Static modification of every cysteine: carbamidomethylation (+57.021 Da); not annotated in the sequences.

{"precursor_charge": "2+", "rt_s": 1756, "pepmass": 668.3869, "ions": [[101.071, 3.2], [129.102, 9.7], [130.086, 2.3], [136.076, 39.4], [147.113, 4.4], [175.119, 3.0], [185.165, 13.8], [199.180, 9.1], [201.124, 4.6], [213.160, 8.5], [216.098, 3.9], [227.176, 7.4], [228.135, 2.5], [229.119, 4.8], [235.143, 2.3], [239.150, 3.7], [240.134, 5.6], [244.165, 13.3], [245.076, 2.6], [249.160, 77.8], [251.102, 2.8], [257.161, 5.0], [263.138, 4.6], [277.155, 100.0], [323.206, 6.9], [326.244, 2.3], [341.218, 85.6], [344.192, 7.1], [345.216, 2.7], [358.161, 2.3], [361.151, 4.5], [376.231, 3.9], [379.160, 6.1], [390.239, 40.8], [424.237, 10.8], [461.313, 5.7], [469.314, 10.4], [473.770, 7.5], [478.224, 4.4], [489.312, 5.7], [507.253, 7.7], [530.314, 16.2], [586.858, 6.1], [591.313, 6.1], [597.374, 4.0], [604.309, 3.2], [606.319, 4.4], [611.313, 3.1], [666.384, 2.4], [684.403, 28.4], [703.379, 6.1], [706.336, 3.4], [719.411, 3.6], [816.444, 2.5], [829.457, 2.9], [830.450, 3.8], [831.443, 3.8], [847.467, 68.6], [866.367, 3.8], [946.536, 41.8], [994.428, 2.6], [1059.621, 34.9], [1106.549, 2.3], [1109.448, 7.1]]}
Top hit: YLLVYSQKPPK
Estimated confidence: almost certain
Competing matches: none
Mods: none
Precursor mass error: -0.4 ppm
Precursor neutral mass: 1334.759 Da
Residues the ladder does not order: none
Peak assignments: b2 at 277.16, y3 at 341.22, a2 at 249.16, y7 at 847.47, y8 at 946.54, b3 at 390.24, imm Y at 136.08, y9 at 1059.62, y6 at 684.40, y9^2+ at 530.31, internal LV-CO at 185.17, y2 at 244.17, y7^2+ at 424.24, y4 at 469.31, y1-H2O at 129.10, internal LL-CO at 199.18, internal LV at 213.16, internal YSQK at 507.25, y8^2+ at 473.77, internal LL at 227.18, internal SQK at 344.19, y3-H2O at 323.21, internal YSQ at 379.16, y10^2+ at 586.86, b4 at 489.31, a4 at 461.31, internal QK at 257.16, internal VY at 263.14, internal YSQ-H2O at 361.15, y1 at 147.11, y5 at 597.37, internal SQ at 216.10, imm Q at 101.07, y7-H2O at 829.46, internal YS at 251.10, internal VY-CO at 235.14, y1-NH3 at 130.09, internal LLV at 326.24

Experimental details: Fragmentation by HCD. Material: synthetic peptides.